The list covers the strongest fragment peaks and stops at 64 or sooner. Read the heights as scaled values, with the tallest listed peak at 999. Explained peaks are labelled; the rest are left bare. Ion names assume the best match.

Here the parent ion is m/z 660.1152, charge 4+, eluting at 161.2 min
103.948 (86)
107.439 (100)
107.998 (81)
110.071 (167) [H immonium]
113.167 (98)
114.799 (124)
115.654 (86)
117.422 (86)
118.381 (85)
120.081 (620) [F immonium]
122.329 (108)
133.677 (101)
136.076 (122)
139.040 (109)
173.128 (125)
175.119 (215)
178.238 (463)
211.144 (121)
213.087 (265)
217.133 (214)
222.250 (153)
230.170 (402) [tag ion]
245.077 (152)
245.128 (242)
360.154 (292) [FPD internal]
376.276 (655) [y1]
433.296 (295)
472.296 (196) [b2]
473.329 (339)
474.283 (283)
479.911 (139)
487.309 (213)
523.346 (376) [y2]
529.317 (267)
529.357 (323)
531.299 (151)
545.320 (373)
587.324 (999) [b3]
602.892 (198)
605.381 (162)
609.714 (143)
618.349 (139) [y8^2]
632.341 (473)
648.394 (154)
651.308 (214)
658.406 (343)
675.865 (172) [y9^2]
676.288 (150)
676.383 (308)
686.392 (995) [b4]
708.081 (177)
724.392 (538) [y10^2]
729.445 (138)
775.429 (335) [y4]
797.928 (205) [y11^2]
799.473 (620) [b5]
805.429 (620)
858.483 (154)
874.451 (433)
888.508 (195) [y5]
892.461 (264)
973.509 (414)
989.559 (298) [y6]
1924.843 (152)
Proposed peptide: (+229.16)-IEDVLPFFPDFVTIDHFK(+229.16), probability 99%
Precursor error: +0.8 ppm
Intensity explained: 42%
Bond coverage: 13 of 17
Protein: Vacuolar protein sorting-associated protein 18 homolog (VPS18, A0ABI7XHG3)
Precursor neutral mass: 2636.432 Da

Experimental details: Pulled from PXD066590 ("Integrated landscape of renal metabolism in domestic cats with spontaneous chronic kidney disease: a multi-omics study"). Material from Felis catus was analysed. The sample: material: kidney medulla. The protein sample was treated with trypsin for digestion. The mass spectrometer was Orbitrap Fusion Lumos.